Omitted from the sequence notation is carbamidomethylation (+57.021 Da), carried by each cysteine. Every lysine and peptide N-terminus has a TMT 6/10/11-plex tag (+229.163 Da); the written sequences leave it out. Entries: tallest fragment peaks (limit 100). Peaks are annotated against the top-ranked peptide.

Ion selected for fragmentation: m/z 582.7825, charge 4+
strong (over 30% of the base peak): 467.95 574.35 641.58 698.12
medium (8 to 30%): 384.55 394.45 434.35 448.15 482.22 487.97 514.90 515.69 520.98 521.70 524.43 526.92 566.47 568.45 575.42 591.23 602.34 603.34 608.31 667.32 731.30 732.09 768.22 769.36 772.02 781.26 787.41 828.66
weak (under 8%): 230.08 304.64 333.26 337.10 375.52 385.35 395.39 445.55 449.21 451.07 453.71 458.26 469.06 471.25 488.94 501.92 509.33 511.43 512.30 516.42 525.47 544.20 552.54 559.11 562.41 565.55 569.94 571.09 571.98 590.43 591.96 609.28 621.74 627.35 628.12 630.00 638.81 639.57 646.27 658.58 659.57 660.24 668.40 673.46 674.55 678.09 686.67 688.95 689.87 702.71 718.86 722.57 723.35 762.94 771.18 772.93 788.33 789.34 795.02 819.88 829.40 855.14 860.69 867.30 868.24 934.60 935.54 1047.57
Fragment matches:
mz,ion
333.26,y3 +GTR
448.15,y4 +N(+0.98)
608.31,y5 +C
768.22,y6 +C
384.55,y6++
867.30,y7 +V
434.35,y7++
526.92,y9++ +GQ
641.58,y11++ +TQ
698.12,y12++ +L
828.66,y14++ +NF
471.25,b3 +GAL
602.34,b4 +M
673.46,b5 +A
787.41,b6 +N
934.60,b7 +F
467.95,b7++
1047.57,b8 +L
524.43,b8++
667.32,b11++ +TQG
731.30,b12++ +Q
781.26,b13++ +V
574.35,a4 or b9++
591.23,y5-NH3 or y10++
449.21,y4 isotope
609.28,y5 isotope
788.33,b6 isotope
868.24,y7 isotope
Sequences that fit:
#1 GALMANFLTQGQVCCN(+0.98)GTR: 95%
PTMs: deamidation on N16
Formula: C93[13C]4H159N28[15N]O31S3
Mass error: -0.6 ppm
Explained intensity: 59%
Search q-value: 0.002
Protein: 4-trimethylaminobutyraldehyde dehydrogenase (ALDH9A1, P49189)
Stretches of unproven order: G1-L3, T9-Q10, G17-R19

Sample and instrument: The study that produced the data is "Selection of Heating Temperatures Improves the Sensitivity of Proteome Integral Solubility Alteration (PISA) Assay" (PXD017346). The analysed material came from Homo sapiens. Recorded for this sample: material: cell line lysate. enzyme=trypsin. Spectra from Orbitrap Fusion, fragmentation method CID. The fragment scans are low resolution (about ±0.5 m/z).